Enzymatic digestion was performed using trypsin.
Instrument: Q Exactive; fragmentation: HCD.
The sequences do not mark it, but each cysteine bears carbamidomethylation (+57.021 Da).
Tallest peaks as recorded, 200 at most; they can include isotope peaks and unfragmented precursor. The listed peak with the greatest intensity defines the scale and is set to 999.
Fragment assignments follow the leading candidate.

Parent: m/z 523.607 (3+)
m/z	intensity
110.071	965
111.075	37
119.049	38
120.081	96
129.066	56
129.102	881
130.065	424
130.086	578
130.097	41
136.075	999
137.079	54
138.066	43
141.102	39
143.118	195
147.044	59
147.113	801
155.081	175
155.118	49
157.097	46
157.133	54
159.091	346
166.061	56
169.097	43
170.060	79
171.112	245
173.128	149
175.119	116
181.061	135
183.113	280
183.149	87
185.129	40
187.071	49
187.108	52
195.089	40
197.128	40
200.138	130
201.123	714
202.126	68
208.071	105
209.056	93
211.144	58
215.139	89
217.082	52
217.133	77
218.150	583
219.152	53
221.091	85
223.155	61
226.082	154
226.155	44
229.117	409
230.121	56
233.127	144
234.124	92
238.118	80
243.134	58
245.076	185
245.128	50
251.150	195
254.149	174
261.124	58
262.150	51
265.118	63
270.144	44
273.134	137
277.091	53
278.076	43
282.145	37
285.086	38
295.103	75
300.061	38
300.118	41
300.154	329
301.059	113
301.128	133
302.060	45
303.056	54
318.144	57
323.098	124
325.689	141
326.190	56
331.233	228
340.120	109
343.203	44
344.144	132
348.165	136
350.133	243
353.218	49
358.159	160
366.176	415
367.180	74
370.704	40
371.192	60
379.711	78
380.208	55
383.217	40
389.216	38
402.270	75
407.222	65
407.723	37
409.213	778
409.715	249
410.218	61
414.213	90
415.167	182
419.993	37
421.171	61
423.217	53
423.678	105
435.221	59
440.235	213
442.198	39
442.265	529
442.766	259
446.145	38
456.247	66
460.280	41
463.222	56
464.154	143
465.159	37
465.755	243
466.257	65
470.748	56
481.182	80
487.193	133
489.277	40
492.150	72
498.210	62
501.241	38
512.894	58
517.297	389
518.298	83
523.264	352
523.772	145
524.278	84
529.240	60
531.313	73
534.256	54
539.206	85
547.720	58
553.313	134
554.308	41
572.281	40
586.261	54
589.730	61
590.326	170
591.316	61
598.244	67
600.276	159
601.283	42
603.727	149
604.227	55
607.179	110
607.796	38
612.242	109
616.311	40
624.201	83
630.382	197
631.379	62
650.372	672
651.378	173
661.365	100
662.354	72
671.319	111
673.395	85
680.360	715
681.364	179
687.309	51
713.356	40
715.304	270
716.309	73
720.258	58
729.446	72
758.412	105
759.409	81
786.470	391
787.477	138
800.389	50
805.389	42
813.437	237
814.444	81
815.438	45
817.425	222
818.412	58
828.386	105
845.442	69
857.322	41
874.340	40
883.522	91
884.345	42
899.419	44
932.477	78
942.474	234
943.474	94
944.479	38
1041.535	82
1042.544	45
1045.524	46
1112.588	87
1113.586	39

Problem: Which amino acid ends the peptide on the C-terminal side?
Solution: That is arginine (R).

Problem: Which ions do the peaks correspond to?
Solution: 110.07 Imm-H, 111.08 Imm-H iso1, 136.08 Imm-Y, 137.08 Imm-Y iso1, 175.12 y1, 201.12 a2, 202.13 a2 iso1, 229.12 b2, 230.12 b2 iso1, 282.15 int. EVA-18, 300.15 int. EVA, 325.69 y6^2, 326.19 y6^2 iso1, 344.14 int. DEV, 358.16 b3, 383.22 y3, 407.22 y7^2, 407.72 y7^2 iso1, 440.24 y4, 463.22 y8-17^2, 553.31 y5, 650.37 y6, 651.38 y6 iso1, 813.44 y7, 814.44 y7 iso1, 942.47 y8, 943.47 y8 iso1, 944.48 y8 iso2, 1041.54 y9, 1042.54 y9 iso1, 1112.59 y10, 1113.59 y10 iso1

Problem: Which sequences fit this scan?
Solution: LDEVAVEYPIGHAR
Estimated probability: 99%
Next best: -